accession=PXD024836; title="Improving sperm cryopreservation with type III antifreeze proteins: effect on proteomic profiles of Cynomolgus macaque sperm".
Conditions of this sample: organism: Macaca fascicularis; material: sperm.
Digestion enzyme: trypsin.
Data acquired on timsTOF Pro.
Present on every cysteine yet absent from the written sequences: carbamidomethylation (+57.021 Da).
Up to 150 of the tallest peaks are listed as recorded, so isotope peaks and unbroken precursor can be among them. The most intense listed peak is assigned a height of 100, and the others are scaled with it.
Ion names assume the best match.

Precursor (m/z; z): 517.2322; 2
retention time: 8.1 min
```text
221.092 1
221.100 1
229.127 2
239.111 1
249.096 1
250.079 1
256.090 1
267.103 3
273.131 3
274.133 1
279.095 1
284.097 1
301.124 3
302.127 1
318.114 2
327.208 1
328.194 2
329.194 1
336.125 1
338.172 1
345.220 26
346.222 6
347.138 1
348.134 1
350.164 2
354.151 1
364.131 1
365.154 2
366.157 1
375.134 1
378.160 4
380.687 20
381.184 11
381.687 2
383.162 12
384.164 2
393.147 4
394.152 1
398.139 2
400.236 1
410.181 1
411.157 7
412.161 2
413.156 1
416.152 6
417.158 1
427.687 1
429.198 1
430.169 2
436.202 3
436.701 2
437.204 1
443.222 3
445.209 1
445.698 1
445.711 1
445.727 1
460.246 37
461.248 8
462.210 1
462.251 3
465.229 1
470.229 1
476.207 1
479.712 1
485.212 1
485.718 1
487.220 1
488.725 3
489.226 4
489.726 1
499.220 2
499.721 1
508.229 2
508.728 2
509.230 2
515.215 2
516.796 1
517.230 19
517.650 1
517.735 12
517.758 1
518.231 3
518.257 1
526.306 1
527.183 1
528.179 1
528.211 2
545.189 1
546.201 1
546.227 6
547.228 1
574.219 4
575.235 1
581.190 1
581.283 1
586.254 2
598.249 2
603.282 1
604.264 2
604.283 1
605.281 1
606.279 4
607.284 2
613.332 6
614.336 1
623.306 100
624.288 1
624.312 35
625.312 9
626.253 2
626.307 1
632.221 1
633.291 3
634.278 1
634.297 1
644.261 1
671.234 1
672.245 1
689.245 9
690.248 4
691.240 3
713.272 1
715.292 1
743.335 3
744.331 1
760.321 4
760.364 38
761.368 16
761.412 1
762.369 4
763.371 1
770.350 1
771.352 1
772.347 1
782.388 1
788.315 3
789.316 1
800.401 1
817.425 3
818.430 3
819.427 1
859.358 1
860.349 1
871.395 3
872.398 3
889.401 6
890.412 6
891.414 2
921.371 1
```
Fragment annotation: y3 (345.220); y4 (460.246); y5 (623.306); y6 (760.364); y6^2 (380.687); y7 (889.401); y7^2 (445.209); y8^2 (488.725); b4 (411.157); b5 (574.219); b6 (689.245); b7 (788.315); y2-NH3 (229.127); y3-H2O (327.208); y3-NH3 (328.194); y4-NH3 (443.222); y5-NH3 (606.279); y6-NH3 (743.335); y7-H2O (871.395); y7-H2O^2 (436.202); y8-H2O^2 (479.712); b3-H2O (256.090); b4-H2O (393.147); b6-H2O (671.234); b6-H2O^2 (336.125); a4 (383.162); a5 (546.227); a7 (760.321); parent-H2O^2 (508.229); parent^2 (517.230); int EH-CO (239.111); int EH-H2O (249.096); int EH (267.103); int HY-CO (273.131); int YD (279.095); int HY (301.124); int YDV (378.160); int HYD (416.152); int EHY (430.169); int EHYD (545.189); int HY-CO+i (274.133); int HY+i (302.127); y3+i (346.222); a4+i (384.164); b4-H2O+i (394.152); b4+i (412.161); int HYD+i (417.158); y7-H2O^2+i (436.701); y7-H2O^2+2i (437.204); y7^2+i (445.711); y4+i (461.248); y4+2i (462.251); parent-H2O^2+i (508.728); parent^2+i (517.735); a5+i (547.228); y5-NH3+i (607.284); y5+i (624.312); y5+2i (625.312); b6+i (690.248); y6+i (761.368); y6+2i (762.369); y6+3i (763.371); b7+i (789.316); y7-H2O+i (872.398); y7+i (890.412); y7+2i (891.414)
Proposed sequence: GSEHYDVAR
Conf.: high
Chemical formula: C43H64N14O16
Calculated monoisotopic mass: 1032.4625 Da
Precursor error: -12.2 ppm
Matched intensity: 80%
Cleavages seen: 7 of 8
Observed mass: 1032.450 Da
Residues the ladder does not order: A8-R9